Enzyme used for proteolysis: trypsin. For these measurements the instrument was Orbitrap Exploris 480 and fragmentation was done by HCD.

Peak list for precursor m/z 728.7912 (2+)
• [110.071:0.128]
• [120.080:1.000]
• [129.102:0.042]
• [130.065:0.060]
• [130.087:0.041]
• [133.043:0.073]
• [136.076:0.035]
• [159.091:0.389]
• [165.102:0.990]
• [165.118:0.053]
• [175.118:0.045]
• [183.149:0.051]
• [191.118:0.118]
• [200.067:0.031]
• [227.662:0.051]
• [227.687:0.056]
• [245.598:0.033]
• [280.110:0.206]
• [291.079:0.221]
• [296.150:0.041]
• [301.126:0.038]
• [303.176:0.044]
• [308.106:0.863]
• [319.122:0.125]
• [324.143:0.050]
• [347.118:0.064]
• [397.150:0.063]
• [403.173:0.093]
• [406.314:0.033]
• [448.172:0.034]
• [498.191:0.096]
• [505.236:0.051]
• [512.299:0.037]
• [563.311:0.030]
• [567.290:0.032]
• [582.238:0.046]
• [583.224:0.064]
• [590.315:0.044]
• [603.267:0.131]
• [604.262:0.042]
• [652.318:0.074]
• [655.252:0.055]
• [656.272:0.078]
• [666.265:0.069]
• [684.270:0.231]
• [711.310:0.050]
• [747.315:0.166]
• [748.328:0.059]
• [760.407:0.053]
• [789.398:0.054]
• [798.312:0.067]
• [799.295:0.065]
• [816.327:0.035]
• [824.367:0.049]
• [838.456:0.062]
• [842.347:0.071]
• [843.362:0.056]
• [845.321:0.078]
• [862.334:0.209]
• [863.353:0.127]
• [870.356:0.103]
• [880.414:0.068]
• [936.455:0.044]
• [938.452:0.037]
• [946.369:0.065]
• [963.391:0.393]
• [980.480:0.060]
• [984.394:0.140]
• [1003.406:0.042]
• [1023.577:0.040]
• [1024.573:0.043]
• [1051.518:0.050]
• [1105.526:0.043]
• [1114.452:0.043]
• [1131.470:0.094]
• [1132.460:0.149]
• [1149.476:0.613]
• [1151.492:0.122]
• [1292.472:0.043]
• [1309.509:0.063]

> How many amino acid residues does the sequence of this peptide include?
The peptide is 11 residues long.

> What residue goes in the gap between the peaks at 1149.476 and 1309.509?
The peaks are 160.033 apart, matching cysteine (C) with carbamidomethylation with residue mass 160.031.

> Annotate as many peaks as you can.
603.27 y4
747.32 y6 +GS
862.33 y7 +D
963.39 y8 +T
1149.48 y9 +W
1309.51 y10 +C[Carbamidomethyl]
655.25 y10(2+)
308.11 b2 +FC[Carbamidomethyl]
845.32 y7-17
946.37 y8-17
1131.47 y9-18
1132.46 y9-17
1292.47 y10-17
280.11 a2
296.15 int(HW-28)
301.13 int(WN)
319.12 int(C[Carbamidomethyl]W-28)
324.14 int(HW)
347.12 int(C[Carbamidomethyl]W)
110.07 H immonium
120.08 F immonium
133.04 C(cam) immonium
159.09 W immonium

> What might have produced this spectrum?
FC[Carbamidomethyl]WTDGSHWNF
Match confidence: firm

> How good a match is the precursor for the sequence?
The theoretical value, m/z 728.7906, yields a relative error of +0.8 ppm.

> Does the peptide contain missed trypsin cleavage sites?
Count: 0.

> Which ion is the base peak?
Ion F immonium is the peak at m/z 120.080: the immonium ion of phenylalanine.

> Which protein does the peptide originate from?
Proteoglycan 3 (PRG3, Q9Y2Y8), residues 175 to 185.